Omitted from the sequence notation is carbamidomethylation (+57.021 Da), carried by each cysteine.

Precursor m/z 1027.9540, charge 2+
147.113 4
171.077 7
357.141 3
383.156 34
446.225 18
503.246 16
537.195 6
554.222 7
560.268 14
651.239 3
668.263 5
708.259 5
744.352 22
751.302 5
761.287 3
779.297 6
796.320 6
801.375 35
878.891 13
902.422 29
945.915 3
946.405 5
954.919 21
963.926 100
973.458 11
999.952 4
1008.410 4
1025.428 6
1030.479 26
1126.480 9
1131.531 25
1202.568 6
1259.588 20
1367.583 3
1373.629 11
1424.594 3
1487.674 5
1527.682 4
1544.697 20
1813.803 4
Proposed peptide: GAP[+15.9949]GPDGNNGATGATGPSGGP[+15.9949]GEK (likely)
Observed mass: 2053.893 Da
Peaks accounted for: y1 (147.113) | y4 (446.225) | y5 (503.246) | y6 (560.268) | y8 (744.352) | y9 (801.375) | y10 (902.422) | y11 (973.458) | y12 (1030.479) | y13 (1131.531) | y14 (1202.568) | y15 (1259.588) | y16 (1373.629) | y17 (1487.674) | y18 (1544.697) | y20^2+ (878.891) | y21 (1813.803) | y22^2+ (963.926) | b9 (796.320) | b12 (1025.428) | y22-18^2+ (954.919) | b9-17 (779.297) | b12-17 (1008.410) | internal P[+15.9949]G (171.077) | internal GP[+15.9949]GE (357.141) | internal P[+15.9949]GPD (383.156) | internal P[+15.9949]GPDGN (554.222)

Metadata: The biological source of the sample is Sparus aurata. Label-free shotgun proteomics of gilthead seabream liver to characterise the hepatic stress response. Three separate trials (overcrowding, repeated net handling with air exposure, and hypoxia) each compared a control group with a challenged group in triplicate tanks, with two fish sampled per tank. The sample: material: liver; trial: net handling; time: 45 days. Digest: trypsin. Data acquired on Q Exactive.